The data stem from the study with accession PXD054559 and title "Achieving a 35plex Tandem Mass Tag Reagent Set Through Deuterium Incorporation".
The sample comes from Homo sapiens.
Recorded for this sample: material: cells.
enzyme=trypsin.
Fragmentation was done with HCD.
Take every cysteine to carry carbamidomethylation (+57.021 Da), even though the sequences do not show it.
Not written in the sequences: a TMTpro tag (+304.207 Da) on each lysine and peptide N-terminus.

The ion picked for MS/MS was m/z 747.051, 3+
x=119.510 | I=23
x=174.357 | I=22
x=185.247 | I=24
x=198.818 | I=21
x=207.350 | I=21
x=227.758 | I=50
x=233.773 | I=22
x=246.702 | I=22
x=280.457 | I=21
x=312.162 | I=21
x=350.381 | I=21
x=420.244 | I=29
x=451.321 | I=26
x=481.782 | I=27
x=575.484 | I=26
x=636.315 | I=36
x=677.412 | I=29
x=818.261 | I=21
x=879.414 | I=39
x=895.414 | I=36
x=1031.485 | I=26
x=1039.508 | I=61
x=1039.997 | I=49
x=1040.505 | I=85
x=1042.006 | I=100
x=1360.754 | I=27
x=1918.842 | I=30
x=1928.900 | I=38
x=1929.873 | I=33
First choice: DSEENPATEERPEK
Reliability: fairly high, 90%
Formula: C81[13C]14H153N21[15N]4O36; Theoretical neutral mass: 2238.1261 Da; Bonds covered: 6 of 13; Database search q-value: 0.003; From protein: Syntaxin-18 (STX18, Q9P2W9); Location: 193-206; Neutral mass: 2238.131 Da; Order not fixed by the main ion series: S2-E3, E4-N5, P6-E9, E10-R11, P12-E13
Annotation:
  420.244 b1
  451.321 y1
  481.782 y5 2+
  636.315 b3
  677.412 y3
  879.414 b5
  1360.754 y9